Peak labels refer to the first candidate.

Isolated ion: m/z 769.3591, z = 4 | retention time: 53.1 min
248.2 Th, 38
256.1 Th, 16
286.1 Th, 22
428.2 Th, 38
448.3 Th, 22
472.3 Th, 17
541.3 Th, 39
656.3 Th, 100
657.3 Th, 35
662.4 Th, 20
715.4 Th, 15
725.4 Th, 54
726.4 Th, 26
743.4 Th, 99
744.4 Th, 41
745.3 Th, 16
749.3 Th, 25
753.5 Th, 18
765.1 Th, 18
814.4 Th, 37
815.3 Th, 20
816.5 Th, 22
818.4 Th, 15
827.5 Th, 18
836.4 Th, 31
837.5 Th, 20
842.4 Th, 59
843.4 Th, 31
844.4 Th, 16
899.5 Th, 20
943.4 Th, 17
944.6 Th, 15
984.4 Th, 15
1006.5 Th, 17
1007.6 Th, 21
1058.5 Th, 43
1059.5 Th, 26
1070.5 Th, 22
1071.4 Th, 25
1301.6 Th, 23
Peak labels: y2 +TK = 248.2, y4 +SL = 448.3, y6 +TL = 662.4, y7 +S = 749.3, y8 +S = 836.4, y10 +SM[Oxidation] = 1070.5, b4 = 428.2, b5 +L = 541.3, b6 +D = 656.3, b7 +S = 743.4, b8 +V = 842.4, b9 +T = 943.4, b9²⁺ = 472.3, b10 +D = 1058.5, b12 +QD = 1301.6, b15²⁺ +SKD[Cation:Na] = 827.5, b7-H2O = 725.4, a7 = 715.4, a8 = 814.4, b15-H2O²⁺ or y8-H2O = 818.4, precursor-H2O⁴⁺ = 765.1, b6 isotope = 657.3, b7 isotope = 744.4, y8 isotope = 837.5, b8 isotope = 843.4, b10 isotope = 1059.5
Ranked matches:
1. RDGVLDSVTDQDSKDSTYSM[Oxidation]SSTLSLTK plus a sodium ion in place of a proton (+21.982 Da), site not determined 90%
Precursor neutral mass: 3073.407 Da

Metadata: Origin (species): Plasmodium berghei ANKA. Sample conditions: strain: ANKA; material: purified gametocytes; extract: co-immunoprecipitation, on-bead trypsin digest. Protein digestion was performed with trypsin. Instrument for these spectra: Orbitrap Fusion Lumos. The fragment scans are low resolution (about ±0.5 m/z).